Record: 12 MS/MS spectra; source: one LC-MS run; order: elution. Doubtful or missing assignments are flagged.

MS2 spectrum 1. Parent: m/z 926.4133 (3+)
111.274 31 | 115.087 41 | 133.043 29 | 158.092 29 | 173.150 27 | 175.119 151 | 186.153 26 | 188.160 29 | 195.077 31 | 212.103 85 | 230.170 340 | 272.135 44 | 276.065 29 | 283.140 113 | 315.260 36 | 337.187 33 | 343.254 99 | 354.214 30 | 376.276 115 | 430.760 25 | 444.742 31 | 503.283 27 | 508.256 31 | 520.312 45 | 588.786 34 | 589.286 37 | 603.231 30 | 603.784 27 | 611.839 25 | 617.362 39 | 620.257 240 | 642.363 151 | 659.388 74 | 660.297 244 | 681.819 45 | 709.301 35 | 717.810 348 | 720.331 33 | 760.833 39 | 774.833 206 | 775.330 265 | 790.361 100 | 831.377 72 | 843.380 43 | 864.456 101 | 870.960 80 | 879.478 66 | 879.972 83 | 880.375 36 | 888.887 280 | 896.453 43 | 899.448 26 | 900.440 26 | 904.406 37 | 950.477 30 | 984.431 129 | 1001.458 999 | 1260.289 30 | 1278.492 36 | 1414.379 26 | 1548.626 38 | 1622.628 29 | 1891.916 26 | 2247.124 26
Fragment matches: 1001.458 (y9), 717.810 (b9 2+), 230.170 (intact tag), 888.887 (b12 2+), 775.330 (b10 2+ iso1), 660.297 (b8 2+), 620.257 (y5), 774.833 (b10 2+), 642.363 (b3-NH3), 175.119 (y1), 984.431 (y9-NH3), 283.140 (int. PNA), 790.361 (y7), 343.254 (b1), 212.103 (int. PN), 659.388 (b3), 831.377 (b11 2+), 272.135 (y2-NH3), 904.406 (y8), 880.375 (b12-NH3 2+), 315.260 (a1), 709.301 (b9-NH3 2+), 603.231 (y5-NH3), 133.043 (Imm-C(cam)), 158.092 (y1-NH3), 276.065 (int. C[+57.0215]N[+0.9840]), 503.283 (b2), 899.448 (b5-NH3)
Best match: [+229.1629]-LC[+57.0215]RPC[+57.0215]QC[+57.0215]N[+0.9840]DNIDPNAVGNC[+57.0215]NR (prob. 80%); or [+229.1629]-LC[+57.0215]RPC[+57.0215]Q[+0.9840]C[+57.0215]NDNIDPNAVGNC[+57.0215]NR (prob. 15%)
The site of the modification is ambiguous.

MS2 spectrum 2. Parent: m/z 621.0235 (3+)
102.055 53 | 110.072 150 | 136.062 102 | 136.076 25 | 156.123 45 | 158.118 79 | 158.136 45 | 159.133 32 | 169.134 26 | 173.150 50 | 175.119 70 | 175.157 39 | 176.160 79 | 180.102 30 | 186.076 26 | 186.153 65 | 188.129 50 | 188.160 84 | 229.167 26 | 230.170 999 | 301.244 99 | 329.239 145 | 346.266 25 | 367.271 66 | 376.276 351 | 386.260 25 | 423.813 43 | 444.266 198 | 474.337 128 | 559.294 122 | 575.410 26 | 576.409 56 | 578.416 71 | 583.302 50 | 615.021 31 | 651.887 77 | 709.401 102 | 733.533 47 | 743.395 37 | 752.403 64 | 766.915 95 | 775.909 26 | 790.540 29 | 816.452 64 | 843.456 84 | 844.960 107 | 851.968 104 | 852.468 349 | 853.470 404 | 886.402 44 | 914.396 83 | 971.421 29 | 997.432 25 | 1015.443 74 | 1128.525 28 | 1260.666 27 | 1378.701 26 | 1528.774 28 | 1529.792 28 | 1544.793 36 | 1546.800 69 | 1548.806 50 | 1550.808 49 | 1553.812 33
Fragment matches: 230.170 (intact tag), 376.276 (y1), 444.266 (b2), 329.239 (b1), 474.337 (y4 2+), 559.294 (b3), 709.401 (y8 2+), 301.244 (a1), 766.915 (y9 2+), 914.396 (b6), 651.887 (y7 2+), 1015.443 (b7), 367.271 (y2 2+), 102.055 (Imm-E), 733.533 (y2), 886.402 (a6), 423.813 (y3 2+), 743.395 (b9 2+), 615.021 (parent-H2O 3+), 1128.525 (b8), 997.432 (b7-H2O)
Best match: [+229.1629]-VDDN[-17.0265]EETIK[+229.1629]K[+229.1629] (prob. 70%)

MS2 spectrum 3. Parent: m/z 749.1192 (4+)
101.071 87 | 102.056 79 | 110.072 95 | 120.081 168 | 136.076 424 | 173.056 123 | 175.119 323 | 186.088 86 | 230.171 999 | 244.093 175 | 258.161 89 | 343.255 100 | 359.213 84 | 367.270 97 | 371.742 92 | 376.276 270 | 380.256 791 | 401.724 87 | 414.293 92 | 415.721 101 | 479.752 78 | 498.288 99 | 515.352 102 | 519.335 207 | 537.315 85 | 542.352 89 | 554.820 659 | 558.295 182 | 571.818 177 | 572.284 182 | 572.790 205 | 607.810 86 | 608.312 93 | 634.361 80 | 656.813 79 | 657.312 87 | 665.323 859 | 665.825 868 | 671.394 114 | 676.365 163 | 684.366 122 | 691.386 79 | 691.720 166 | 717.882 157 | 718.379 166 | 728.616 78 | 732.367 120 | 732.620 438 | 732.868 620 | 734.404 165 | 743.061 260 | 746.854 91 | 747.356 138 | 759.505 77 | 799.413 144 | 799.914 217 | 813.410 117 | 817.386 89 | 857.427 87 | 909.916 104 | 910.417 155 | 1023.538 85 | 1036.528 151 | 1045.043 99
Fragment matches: 230.171 (intact tag), 665.825 (b9 2+ iso1), 665.323 (b9 2+), 380.256 (y4 2+), 554.820 (y7 2+), 732.868 (parent-CH4SO 4+ iso2), 732.620 (parent-CH4SO 4+ iso1), 136.076 (Imm-Y), 175.119 (y1), 244.093 (int. GAD), 120.081 (Imm-F), 676.365 (y10 2+), 747.356 (b10 2+ iso1), 684.366 (b3-NH3), 732.367 (parent-CH4SO 4+), 813.410 (b4-NH3), 515.352 (y2-NH3), 415.721 (b4 2+), 498.288 (b2-NH3), 608.312 (b8 2+ iso1), 371.742 (y4-NH3 2+), 746.854 (b10 2+), 258.161 (b2 2+), 657.312 (b9-NH3 2+ iso1), 101.071 (Imm-Q), 607.810 (b8 2+), 359.213 (b1), 656.813 (b9-NH3 2+), 102.056 (Imm-E), 479.752 (b5 2+), 759.505 (y4)
Best match: [+229.1629]-ERWEQGQADYM[+15.9949]GADSFDNIK[+229.1629]R at M+3 (prob. 99%)

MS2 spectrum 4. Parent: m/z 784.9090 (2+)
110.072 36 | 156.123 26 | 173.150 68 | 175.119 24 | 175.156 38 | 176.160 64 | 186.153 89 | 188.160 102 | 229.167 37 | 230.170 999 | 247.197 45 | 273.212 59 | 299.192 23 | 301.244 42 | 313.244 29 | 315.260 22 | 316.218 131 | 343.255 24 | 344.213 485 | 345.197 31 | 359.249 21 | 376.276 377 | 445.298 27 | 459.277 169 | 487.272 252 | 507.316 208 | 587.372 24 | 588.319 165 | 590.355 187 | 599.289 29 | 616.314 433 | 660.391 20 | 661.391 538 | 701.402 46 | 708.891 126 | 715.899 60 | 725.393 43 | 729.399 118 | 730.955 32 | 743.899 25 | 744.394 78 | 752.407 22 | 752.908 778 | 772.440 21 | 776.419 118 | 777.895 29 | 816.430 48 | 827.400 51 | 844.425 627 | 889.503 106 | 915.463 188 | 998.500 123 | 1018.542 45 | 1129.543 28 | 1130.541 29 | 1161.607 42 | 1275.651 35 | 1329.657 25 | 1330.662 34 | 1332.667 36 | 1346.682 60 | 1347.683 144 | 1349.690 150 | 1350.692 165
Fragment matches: 230.170 (intact tag), 752.908 (parent-CH4SO 2+), 844.425 (b5), 661.391 (y4-CH4SO), 344.213 (b1), 616.314 (b3), 376.276 (y1), 487.272 (b2), 507.316 (y2), 915.463 (b6), 590.355 (y3-CH4SO), 459.277 (a2), 588.319 (a3), 316.218 (a1), 998.500 (b7-CH4SO), 776.419 (y5-CH4SO), 729.399 (b4), 889.503 (y6-CH4SO), 827.400 (b5-NH3), 816.430 (a5), 701.402 (a4), 1018.542 (y7-CH4SO), 725.393 (y4), 1161.607 (y8-CH4SO), 1130.541 (b8-CH4SO iso1), 599.289 (b3-NH3), 1129.543 (b8-CH4SO), 359.249 (y1-NH3)
Best match: [+229.1629]-NE[+14.0157]ELDAM[+15.9949]MK[+229.1629] (prob. 90%)

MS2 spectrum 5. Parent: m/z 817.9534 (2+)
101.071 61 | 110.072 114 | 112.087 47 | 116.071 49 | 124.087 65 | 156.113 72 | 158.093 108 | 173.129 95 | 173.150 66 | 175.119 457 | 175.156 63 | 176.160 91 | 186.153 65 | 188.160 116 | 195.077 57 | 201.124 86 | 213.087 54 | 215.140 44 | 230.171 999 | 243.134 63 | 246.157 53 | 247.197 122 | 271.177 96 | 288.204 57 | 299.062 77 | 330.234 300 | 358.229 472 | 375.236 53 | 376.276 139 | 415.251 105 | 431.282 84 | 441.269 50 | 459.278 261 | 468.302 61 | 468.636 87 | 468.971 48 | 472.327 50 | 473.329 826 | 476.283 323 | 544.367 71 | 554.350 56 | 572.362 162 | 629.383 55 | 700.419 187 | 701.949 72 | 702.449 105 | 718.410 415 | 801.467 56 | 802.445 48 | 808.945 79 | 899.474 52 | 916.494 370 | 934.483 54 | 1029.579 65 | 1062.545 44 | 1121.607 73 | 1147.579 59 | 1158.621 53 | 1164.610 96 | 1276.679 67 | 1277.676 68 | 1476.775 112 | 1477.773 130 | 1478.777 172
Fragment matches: 230.171 (intact tag), 358.229 (b1), 175.119 (y1), 718.410 (y6), 916.494 (b6), 476.283 (y4), 330.234 (a1), 459.278 (b2), 700.419 (b4), 572.362 (b3), 158.093 (y1-NH3), 271.177 (y2-NH3), 173.129 (int. SI-CO), 201.124 (int. SI), 431.282 (a2), 808.945 (parent-NH3 2+), 544.367 (a3), 1277.676 (y11 iso1), 1276.679 (y11), 1029.579 (b7), 243.134 (int. LE), 101.071 (Imm-Q), 288.204 (y2), 554.350 (b3-H2O), 801.467 (b5), 934.483 (y8), 1158.621 (b8), 375.236 (y3), 899.474 (b6-NH3), 441.269 (b2-H2O), 112.087 (Imm-R-NH3), 215.140 (int. TL), 1062.545 (y9)
Best match: [+229.1629]-QTLQTDLETSIR at M+1 (prob. 99%)

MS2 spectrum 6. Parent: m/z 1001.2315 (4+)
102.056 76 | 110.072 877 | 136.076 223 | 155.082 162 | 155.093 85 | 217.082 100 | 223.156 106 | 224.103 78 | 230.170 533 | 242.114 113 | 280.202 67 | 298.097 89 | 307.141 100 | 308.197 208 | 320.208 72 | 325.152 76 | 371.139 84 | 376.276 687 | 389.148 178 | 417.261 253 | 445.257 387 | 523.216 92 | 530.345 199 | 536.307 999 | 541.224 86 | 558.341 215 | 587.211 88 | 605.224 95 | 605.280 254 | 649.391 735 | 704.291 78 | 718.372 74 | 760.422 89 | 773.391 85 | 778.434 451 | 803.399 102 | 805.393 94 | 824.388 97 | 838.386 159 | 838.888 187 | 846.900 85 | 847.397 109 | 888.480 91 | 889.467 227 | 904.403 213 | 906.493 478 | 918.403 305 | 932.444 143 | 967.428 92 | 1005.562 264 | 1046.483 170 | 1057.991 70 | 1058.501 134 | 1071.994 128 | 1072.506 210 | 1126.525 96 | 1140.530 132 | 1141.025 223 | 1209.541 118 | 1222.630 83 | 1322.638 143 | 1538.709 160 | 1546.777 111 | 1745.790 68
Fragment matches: 536.307 (y2), 110.072 (Imm-H), 649.391 (y3), 376.276 (y1), 230.170 (intact tag), 906.493 (y5), 778.434 (y4), 445.257 (int. PPLH), 918.403 (b12 2+), 1005.562 (y6), 605.280 (b7 2+), 889.467 (y5-NH3), 136.076 (Imm-Y), 1141.025 (b16 2+ iso1), 558.341 (int. PPLHI), 308.197 (int. PPL), 838.888 (b11 2+ iso1), 389.148 (int. P[+15.9949]GSM), 1046.483 (b6), 1538.709 (b10), 838.386 (b11 2+), 932.444 (b5), 1322.638 (b8), 1140.530 (b16 2+), 1071.994 (b15 2+), 1209.541 (b7), 803.399 (b4), 217.082 (int. SE), 605.224 (int. P[+15.9949]GSMSE), 805.393 (y12 2+), 888.480 (y5-H2O), 298.097 (int. HC[+57.0215]), 760.422 (y4-H2O), 102.056 (Imm-E)
Best match: [+229.1629]-ESEK[+100.0160]ENYLSEHC[+57.0215]PPLHIP[+15.9949]GSMSEVQELC[+57.0215]K[+229.1629] (prob. 60%); or [+229.1629]-ESEK[+100.0160]ENYLSEHC[+57.0215]PPLHIPGSM[+15.9949]SEVQELC[+57.0215]K[+229.1629] (prob. 30%)
The site of the modification is ambiguous.

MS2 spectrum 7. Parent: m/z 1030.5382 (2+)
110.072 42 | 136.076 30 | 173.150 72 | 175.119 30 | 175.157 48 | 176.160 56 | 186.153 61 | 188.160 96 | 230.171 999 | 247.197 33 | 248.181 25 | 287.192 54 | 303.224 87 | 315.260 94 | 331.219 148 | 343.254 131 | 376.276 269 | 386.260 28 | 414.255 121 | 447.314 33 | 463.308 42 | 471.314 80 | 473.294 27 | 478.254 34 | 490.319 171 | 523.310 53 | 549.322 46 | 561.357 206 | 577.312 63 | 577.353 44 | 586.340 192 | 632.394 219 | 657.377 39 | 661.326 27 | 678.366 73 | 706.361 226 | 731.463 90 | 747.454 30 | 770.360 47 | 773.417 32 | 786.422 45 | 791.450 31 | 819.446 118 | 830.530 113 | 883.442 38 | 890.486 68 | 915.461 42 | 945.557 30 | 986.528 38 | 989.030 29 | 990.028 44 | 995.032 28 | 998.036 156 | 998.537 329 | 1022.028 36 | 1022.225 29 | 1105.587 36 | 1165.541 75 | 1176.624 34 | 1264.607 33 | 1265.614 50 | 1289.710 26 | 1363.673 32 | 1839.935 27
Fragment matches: 230.171 (intact tag), 998.537 (parent-CH4SO 2+ iso1), 376.276 (y1), 706.361 (b4-CH4SO), 632.394 (y4), 561.357 (y3), 490.319 (y2), 998.036 (parent-CH4SO 2+), 331.219 (b1), 414.255 (b2-CH4SO), 819.446 (b5-CH4SO), 830.530 (y6), 731.463 (y5), 303.224 (a1), 1165.541 (b8-CH4SO), 890.486 (b6-CH4SO), 1265.614 (b9-CH4SO iso1), 770.360 (b4), 883.442 (b5), 1105.587 (y8), 1176.624 (y9), 478.254 (b2), 1264.607 (b9-CH4SO), 1363.673 (b10-CH4SO), 945.557 (y7), 136.076 (Imm-Y), 473.294 (y2-NH3), 1289.710 (y10)
Best match: [+229.1629]-TM[+15.9949]YELAC[+57.0215]DVVAANK[+229.1629] at M+1 (prob. 99%)

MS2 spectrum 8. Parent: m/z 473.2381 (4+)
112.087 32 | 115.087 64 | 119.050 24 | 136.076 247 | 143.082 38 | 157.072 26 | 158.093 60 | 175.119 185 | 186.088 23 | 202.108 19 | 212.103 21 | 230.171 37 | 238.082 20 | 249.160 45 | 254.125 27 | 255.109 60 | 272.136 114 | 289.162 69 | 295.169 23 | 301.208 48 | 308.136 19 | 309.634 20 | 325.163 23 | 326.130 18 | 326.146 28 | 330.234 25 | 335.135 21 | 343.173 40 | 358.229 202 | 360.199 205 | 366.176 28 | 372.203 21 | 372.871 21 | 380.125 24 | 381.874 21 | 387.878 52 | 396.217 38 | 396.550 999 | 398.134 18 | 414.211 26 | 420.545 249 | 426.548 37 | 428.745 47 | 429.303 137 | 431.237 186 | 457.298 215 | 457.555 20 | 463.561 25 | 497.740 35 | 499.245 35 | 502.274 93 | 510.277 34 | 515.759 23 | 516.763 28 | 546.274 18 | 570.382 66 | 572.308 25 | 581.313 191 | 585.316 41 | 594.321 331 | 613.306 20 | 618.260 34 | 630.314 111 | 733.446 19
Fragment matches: 136.076 (Imm-Y), 457.298 (b3), 360.199 (y3), 358.229 (b2), 431.237 (y4), 175.119 (y1), 429.303 (a3), 272.136 (y2-NH3), 502.274 (y5), 289.162 (y2), 570.382 (b4), 158.093 (y1-NH3), 301.208 (b1), 343.173 (y3-NH3), 230.171 (intact tag), 112.087 (Imm-R-NH3), 414.211 (y4-NH3), 330.234 (a2), 335.135 (y6 2+), 733.446 (b5), 326.130 (y6-H2O 2+)
Best match: [+229.1629]-AGVIYIYPDEAAANR with a calcium ion in place of two protons (+37.947 Da); the site is not settled (prob. 90%)

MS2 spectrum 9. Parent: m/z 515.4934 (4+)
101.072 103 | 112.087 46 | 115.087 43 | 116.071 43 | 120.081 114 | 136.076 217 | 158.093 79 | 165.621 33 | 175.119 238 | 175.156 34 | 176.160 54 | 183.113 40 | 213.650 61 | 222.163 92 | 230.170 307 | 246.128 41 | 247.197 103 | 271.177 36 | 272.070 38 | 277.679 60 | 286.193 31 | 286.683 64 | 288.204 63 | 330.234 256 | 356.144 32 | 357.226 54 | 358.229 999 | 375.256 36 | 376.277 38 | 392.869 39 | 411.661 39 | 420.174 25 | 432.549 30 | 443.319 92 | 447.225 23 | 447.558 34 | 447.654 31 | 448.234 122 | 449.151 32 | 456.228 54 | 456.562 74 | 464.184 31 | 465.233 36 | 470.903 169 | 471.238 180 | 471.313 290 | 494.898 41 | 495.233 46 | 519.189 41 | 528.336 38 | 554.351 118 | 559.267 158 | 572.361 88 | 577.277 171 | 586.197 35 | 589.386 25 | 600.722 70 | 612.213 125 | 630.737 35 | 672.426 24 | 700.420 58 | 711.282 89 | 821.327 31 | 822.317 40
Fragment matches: 358.229 (b1), 230.170 (intact tag), 471.313 (b2), 330.234 (a1), 175.119 (y1), 136.076 (Imm-Y), 577.277 (y4), 559.267 (y4-H2O), 448.234 (y3), 554.351 (b3-H2O), 120.081 (Imm-F), 101.072 (Imm-Q), 443.319 (a2), 572.361 (b3), 158.093 (y1-NH3), 288.204 (y2), 700.420 (b4), 112.087 (Imm-R-NH3), 271.177 (y2-NH3), 630.737 (y9 2+), 672.426 (a4)
Best match: [+229.1629]-QITQVYGFYDEC[+57.0215]LR plus a calcium ion in place of two protons (+37.947 Da), site not determined (prob. 90%)

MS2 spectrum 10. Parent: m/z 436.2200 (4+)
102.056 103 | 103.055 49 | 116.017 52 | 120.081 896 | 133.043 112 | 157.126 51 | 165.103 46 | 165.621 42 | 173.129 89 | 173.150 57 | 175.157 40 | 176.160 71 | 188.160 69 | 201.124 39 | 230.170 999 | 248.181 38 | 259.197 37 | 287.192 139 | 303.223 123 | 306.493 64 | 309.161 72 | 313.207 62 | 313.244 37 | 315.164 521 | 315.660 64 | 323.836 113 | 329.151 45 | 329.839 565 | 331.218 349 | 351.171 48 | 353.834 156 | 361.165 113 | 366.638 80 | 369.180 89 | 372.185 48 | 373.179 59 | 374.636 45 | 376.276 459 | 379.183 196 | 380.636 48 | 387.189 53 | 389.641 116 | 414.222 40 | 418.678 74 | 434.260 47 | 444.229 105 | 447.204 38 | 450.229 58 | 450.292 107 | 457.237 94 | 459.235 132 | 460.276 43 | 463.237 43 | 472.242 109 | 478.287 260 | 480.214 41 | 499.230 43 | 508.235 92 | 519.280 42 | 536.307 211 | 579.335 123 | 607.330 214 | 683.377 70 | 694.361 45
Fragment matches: 230.170 (intact tag), 120.081 (Imm-F), 376.276 (y1), 331.218 (b1), 478.287 (b2), 607.330 (b3), 536.307 (y2), 579.335 (a3), 303.223 (a1), 133.043 (Imm-C(cam)), 450.292 (a2), 102.056 (Imm-E), 418.678 (y4 2+), 683.377 (y3), 694.361 (b4), 460.276 (b2-H2O), 519.280 (y2-NH3)
Best match: [+229.1629]-TFESLVDFC[+57.0215]K[+229.1629] plus a calcium ion in place of two protons (+37.947 Da), site not determined (prob. 90%)

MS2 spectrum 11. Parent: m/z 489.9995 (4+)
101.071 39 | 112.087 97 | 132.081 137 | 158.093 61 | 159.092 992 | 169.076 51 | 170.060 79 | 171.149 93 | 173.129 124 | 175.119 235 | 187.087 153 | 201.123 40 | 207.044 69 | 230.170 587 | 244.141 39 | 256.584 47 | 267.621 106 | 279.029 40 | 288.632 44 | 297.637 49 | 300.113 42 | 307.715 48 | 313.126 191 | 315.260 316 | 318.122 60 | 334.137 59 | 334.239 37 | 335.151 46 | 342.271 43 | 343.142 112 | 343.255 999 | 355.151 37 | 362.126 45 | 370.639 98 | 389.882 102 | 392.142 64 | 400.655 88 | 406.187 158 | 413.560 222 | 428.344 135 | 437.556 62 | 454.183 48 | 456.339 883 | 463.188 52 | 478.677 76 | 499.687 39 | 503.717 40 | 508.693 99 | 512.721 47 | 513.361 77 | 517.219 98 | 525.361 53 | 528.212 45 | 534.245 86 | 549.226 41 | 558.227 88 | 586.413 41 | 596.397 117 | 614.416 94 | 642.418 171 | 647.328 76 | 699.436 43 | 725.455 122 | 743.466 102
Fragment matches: 343.255 (b1), 159.092 (Imm-W), 456.339 (b2), 230.170 (intact tag), 315.260 (a1), 175.119 (y1), 642.418 (b3), 406.187 (y3), 428.344 (a2), 173.129 (int. TV-CO), 725.455 (b4-H2O), 743.466 (b4), 508.693 (y8 2+), 517.219 (y4-NH3), 112.087 (Imm-R-NH3), 558.227 (y9 2+), 400.655 (y6 2+), 534.245 (y4), 647.328 (y5), 392.142 (y6-NH3 2+), 158.093 (y1-NH3), 318.122 (y2-NH3), 335.151 (y2), 549.226 (y9-H2O 2+), 201.123 (int. TV), 101.071 (Imm-Q), 499.687 (y8-H2O 2+)
Best match: [+229.1629]-LLWTVVSEDIQAC[+57.0215]R with a calcium ion in place of two protons (+37.947 Da) (unlocalised) (prob. 90%)

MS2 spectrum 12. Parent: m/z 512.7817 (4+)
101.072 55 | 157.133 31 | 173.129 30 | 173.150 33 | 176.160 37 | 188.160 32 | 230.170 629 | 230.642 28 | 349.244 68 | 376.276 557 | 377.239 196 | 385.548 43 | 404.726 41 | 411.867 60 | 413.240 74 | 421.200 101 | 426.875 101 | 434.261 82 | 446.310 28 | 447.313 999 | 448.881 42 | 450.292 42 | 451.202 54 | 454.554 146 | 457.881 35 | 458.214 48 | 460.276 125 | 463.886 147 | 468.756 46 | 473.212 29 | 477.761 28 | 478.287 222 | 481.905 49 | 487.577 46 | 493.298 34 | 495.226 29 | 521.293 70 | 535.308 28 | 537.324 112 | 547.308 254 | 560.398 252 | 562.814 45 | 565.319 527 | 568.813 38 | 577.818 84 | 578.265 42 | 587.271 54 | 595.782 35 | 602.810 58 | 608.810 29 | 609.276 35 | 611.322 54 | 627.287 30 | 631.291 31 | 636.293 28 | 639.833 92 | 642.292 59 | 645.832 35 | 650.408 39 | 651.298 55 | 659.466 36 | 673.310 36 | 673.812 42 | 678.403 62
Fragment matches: 447.313 (y2), 230.170 (intact tag), 376.276 (y1), 565.319 (b3), 547.308 (b3-H2O), 560.398 (y3), 478.287 (b2), 377.239 (b1), 460.276 (b2-H2O), 537.324 (a3), 577.818 (y8 2+), 349.244 (a1), 678.403 (b4), 101.072 (Imm-Q), 468.756 (y6-H2O 2+), 450.292 (a2), 650.408 (a4), 568.813 (y8-H2O 2+), 659.466 (y4), 477.761 (y6 2+)
Best match: [+229.1629]-FTSITDSLEQVLAK[+229.1629] plus a calcium ion in place of two protons (+37.947 Da), site not determined (prob. 90%)

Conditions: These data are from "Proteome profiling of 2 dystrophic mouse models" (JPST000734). The sample was taken from Mus musculus. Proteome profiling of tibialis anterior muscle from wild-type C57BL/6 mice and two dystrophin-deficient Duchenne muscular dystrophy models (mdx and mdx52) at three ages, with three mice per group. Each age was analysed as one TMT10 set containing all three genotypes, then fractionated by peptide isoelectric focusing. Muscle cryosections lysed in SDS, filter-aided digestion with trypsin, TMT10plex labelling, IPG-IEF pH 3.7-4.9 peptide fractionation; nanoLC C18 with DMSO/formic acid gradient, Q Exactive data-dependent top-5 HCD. Experimental condition: strain: C57BL/6 background; material: tibialis anterior muscle; health: mixed: healthy and Duchenne muscular dystrophy models; multiplexed genotypes: wild type, mdx, mdx52 (3 mice each); fraction: IEF fraction 40. The peptides result from digestion with trypsin. Setup: Q Exactive, HCD.